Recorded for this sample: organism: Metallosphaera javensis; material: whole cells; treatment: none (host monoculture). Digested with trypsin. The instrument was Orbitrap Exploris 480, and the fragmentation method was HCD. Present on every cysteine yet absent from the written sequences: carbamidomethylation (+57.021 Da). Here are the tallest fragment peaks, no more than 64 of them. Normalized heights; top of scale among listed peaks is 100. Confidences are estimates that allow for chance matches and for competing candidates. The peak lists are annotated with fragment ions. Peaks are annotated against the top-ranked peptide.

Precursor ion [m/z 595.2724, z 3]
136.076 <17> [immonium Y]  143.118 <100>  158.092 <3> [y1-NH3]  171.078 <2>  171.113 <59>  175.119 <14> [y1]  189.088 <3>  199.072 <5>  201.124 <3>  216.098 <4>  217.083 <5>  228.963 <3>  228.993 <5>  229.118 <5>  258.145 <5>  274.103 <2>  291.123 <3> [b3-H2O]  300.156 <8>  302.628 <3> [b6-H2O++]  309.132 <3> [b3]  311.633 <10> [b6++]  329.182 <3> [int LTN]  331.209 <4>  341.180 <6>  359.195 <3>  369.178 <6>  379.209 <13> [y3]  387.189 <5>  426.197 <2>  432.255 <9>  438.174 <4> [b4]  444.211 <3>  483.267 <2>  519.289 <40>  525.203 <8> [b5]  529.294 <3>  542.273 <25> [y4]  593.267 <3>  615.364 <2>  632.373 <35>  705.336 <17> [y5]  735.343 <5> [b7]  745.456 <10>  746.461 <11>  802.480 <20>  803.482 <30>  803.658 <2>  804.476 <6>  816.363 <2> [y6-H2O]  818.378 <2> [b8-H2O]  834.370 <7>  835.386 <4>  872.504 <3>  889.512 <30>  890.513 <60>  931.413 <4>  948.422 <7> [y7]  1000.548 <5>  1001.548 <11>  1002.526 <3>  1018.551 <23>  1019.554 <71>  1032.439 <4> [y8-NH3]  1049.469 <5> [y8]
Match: GNHESPLTNEYYGFR (99%)
Elemental formula: C79H110N22O26 | Theoretical neutral mass: 1782.7962 Da | Precursor mass error: -0.4 ppm | Matched intensity: 19% | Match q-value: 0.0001
Likely interfering peptide: AVESGLLSTGVR (2+), giving 171.11 [b2], 300.16 [b3], 331.21 [y3], 387.19 [b4], 432.26 [y4], 444.21 [b5], 519.29 [y5], 632.37 [y6], 745.46 [y7], 802.48 [y8], 889.51 [y9], 1018.55 [y10]